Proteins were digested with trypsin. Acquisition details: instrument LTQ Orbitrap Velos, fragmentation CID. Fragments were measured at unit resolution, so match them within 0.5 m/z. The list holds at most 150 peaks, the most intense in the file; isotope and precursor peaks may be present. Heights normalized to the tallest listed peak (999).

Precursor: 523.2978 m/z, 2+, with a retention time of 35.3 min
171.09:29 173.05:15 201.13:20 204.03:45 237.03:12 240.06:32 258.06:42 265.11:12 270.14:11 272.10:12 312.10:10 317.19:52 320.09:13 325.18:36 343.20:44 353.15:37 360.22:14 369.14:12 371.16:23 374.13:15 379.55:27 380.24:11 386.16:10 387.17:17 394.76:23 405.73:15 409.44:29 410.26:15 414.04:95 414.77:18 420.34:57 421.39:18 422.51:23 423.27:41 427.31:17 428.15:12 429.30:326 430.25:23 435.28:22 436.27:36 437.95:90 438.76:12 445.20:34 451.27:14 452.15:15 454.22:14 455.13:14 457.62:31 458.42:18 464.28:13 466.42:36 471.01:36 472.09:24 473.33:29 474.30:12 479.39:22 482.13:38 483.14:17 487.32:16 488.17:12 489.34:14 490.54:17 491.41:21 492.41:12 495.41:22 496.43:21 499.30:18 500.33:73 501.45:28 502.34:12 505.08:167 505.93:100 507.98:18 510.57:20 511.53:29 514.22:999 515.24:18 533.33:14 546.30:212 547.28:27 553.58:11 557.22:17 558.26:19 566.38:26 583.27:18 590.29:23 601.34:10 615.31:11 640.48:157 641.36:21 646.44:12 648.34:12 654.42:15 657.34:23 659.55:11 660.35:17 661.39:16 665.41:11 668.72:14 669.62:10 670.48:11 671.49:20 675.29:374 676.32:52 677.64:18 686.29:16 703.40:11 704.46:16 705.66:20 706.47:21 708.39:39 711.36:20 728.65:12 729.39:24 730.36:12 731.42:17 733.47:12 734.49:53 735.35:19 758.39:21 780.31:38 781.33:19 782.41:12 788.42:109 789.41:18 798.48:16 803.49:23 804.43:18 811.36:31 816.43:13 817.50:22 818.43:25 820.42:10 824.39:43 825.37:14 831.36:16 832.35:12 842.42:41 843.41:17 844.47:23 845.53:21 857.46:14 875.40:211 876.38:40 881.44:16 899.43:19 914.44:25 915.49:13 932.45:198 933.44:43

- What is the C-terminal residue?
  The residue is lysine (K).

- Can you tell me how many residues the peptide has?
  Its length is 10 residues.

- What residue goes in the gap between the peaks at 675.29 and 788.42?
  They sit 113.13 apart, and that matches leucine or isoleucine (L/I) (residue mass 113.08).

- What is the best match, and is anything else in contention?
  IGSLETQLGK
How sure: confident
Runners-up: none close

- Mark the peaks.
  204.03 = y2, 317.19 = y3, 445.20 = y4, 546.30 = y5, 675.29 = y6, 788.42 = y7, 875.40 = y8, 932.45 = y9, 171.09 = b2, 258.06 = b3, 371.16 = b4, 500.33 = b5, 729.39 = b7, 842.42 = b8, 657.34 = y6-18, 429.30 = y8-18^2, 914.44 = y9-18, 240.06 = b3-18, 353.15 = b4-18, 482.13 = b5-18, 711.36 = b7-18, 824.39 = b8-18, 343.20 = a4, 514.22 = p-18^2, 483.14 = b5-18 iso1, 501.45 = b5 iso1, 547.28 = y5 iso1, 676.32 = y6 iso1, 730.36 = b7 iso1, 789.41 = y7 iso1, 843.41 = b8 iso1, 876.38 = y8 iso1, 915.49 = y9-18 iso1, 933.44 = y9 iso1

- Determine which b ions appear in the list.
  b2, b3, b4, b5, b7 and b8.

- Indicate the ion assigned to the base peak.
  The ion at m/z 514.22 is p-18^2, corresponding to the whole peptide after loss of water.